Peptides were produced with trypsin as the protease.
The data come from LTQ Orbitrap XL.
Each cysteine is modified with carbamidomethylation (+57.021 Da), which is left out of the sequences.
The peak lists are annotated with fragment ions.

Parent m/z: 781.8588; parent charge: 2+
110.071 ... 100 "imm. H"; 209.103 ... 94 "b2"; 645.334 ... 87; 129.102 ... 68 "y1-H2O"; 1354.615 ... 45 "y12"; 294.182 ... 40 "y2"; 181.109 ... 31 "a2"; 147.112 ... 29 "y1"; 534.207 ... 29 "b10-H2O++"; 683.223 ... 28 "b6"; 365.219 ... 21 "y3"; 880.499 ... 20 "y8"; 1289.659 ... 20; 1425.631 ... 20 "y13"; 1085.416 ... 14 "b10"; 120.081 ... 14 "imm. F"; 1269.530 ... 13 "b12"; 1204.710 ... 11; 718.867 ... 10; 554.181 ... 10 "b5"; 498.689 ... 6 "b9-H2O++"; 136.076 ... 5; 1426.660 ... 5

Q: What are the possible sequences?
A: HADDDEPFSALAFK [almost certain, 99%]

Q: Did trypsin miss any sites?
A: Zero.

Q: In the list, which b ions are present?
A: b2, b5, b6, b10 and b12.